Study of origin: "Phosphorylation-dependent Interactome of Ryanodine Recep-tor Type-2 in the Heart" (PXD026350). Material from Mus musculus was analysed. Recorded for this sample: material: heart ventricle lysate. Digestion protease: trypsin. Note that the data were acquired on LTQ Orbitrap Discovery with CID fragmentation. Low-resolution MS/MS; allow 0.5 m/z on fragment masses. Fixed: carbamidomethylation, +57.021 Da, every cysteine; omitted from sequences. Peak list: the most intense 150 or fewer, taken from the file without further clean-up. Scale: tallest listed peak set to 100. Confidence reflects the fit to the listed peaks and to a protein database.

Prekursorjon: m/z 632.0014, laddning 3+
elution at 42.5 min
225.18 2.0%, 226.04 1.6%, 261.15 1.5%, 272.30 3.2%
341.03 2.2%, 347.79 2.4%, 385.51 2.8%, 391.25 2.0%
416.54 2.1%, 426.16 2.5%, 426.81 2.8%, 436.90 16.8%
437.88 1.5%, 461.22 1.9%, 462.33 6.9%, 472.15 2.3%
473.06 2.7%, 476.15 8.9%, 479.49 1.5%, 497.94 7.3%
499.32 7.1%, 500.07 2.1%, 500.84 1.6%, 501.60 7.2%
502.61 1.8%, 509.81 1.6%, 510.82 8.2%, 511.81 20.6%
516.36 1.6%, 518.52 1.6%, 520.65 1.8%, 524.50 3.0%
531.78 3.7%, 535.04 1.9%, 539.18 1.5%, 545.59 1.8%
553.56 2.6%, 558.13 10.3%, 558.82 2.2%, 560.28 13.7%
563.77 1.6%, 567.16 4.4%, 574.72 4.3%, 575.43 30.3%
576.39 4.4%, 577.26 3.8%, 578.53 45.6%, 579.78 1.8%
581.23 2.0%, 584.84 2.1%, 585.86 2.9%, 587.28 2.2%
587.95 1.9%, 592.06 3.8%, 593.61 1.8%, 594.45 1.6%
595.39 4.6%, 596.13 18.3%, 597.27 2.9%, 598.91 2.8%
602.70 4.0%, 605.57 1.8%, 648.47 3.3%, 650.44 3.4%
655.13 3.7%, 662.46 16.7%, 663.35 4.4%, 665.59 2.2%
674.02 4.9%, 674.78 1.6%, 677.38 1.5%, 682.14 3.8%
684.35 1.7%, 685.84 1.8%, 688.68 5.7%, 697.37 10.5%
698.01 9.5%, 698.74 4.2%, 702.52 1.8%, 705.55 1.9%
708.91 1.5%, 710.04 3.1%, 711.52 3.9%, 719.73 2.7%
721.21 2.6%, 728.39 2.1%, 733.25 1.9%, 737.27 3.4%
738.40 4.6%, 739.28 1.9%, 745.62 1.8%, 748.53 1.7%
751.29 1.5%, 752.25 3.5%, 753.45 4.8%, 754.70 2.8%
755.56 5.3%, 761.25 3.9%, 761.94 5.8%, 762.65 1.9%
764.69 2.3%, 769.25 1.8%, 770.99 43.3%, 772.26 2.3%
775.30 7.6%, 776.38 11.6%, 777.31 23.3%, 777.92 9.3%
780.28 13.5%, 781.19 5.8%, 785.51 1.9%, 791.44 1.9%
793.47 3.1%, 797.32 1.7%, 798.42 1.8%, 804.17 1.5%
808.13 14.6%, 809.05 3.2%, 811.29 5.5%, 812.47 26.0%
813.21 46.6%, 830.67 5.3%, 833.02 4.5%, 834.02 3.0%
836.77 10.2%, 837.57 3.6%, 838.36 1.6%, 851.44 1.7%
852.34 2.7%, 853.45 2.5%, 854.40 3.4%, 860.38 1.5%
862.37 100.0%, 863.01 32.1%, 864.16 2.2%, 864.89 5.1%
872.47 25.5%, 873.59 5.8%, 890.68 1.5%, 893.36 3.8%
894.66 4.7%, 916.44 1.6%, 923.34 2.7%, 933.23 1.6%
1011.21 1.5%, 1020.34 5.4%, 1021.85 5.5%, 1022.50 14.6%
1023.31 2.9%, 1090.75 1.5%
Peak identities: 272.30 (y2) | 499.32 (y4) | 662.46 (y5) | 872.47 (y7) | 436.90 (y7++) | 697.37 (y11++) | 777.31 (y12++) | 813.21 (y13++) | 862.37 (y14++) | 575.43 (y14+++) | 648.47 (b6) | 476.15 (b8++) | 1022.50 (b9) | 511.81 (b9++) | 560.28 (b10++) | 776.38 (a7) | 663.35 (y5 isotope) | 873.59 (y7 isotope) | 1023.31 (b9 isotope)
Interpretation: AVVACFRM(+15.99)APLYNLPR
Assignment confidence: 99%
PTMs: oxidation on M8
Formula: C85H136N24O21S2
Monoisotopic mass: 1892.9753 Da
Bonds covered: 11 of 15
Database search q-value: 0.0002
Observed mass: 1892.982 Da